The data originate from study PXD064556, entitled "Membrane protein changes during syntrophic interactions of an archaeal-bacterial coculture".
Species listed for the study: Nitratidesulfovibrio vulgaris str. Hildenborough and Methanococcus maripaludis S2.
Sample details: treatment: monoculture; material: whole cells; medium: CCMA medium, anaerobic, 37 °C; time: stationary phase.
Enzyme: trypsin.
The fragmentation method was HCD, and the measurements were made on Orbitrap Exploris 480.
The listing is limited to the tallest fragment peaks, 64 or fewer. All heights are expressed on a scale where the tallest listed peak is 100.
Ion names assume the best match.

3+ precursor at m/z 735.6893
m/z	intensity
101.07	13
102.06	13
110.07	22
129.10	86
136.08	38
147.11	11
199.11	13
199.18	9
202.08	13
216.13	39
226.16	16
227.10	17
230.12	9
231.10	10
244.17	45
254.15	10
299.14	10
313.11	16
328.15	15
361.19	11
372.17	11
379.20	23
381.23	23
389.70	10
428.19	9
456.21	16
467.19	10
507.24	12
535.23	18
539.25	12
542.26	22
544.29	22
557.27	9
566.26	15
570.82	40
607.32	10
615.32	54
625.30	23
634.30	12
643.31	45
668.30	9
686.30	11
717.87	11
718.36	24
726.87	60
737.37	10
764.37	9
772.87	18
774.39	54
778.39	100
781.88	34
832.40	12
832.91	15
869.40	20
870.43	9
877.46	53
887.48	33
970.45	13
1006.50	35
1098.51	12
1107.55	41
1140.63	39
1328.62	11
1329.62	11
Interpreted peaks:
ion	m/z
y1	147.11
y2	244.17
y3	381.23
y4	544.29
y5	615.32
y6	778.39
y6++	389.70
y7	877.46
y8	1006.50
y9	1107.55
y13++	781.88
y14++	832.40
b2	216.13
b3	379.20
b4	542.26
b5	643.31
b7	869.40
b8	970.45
b9	1098.51
y1-H2O	129.10
y2-H2O	226.16
y13-H2O++	772.87
b2-NH3	199.11
b3-H2O	361.19
b5-H2O	625.30
int(PE)	227.10
int(TQ)	230.12
int(ET)	231.10
int(TPE)	328.15
int(AYH)	372.17
int(PETQ)	456.21
int(YAYH)	535.23
int(PETQTE)	686.30
immonium Q	101.07
immonium E	102.06
immonium H	110.07
immonium Y	136.08
y14++ 13C	832.91
ID: SKYYTPETQTEVYAYHPK
P(correct): 99%
Formula: C102H145N23O32
Monoisotopic mass: 2204.0426 Da
Precursor error: +1.6 ppm
Intensity explained: 68%
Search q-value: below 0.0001
Protein match: O-phosphoserine--tRNA(Cys) ligase (sepS, Q6LZE1)
Protein positions: 271-288
Species: Methanococcus maripaludis
Neutral mass: 2204.046 Da
Order taken from the database: S1-K2, P6-E7